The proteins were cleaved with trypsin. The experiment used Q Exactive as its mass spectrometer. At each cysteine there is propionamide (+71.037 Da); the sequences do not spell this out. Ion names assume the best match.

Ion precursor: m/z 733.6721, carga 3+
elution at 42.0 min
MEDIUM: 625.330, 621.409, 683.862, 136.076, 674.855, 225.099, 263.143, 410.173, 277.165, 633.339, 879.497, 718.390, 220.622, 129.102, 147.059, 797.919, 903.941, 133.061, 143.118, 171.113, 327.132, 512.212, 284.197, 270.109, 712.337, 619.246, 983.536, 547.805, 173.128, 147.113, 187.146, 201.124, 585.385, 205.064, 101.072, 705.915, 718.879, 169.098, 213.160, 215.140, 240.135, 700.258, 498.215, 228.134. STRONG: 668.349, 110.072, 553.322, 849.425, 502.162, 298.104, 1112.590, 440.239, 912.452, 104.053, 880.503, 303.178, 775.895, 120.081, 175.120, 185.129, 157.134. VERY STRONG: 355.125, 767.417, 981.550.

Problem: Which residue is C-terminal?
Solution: Arginine [R].

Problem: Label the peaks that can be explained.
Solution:
175.120	y1 +R
303.178	y3 +GA
440.239	y4 +H
220.622	y4^2+
553.322	y5 +L
277.165	y5^2+
668.349	y6 +D
767.417	y7 +V
880.503	y8 +I
981.550	y9 +T
1112.590	y10 +M
625.330	y11^2+ +H
775.895	y14^2+ +DVS
849.425	y15^2+ +F
298.104	b3 +(-17.03)-QDA
355.125	b4 +G
502.162	b5 +M(+15.99)
700.258	b7-CH4SO
270.109	a3
327.132	a4
712.337	precursor-CH4SO^3+
187.146	int TI-CO
205.064	int GM(+15.99)
213.160	int IV
215.140	int TI
225.099	int SH
101.072	immonium Q
104.053	immonium M
110.072	immonium H
120.081	immonium F

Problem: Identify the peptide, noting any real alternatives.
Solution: (-17.03)-QDAGM(+15.99)FDVSHMTIVDLHGAR
Confidence in the match: almost certain, 99%

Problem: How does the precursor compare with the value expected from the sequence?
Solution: The error is +2.7 ppm relative to the theoretical m/z of 733.6701.

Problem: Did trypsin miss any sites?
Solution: None were missed.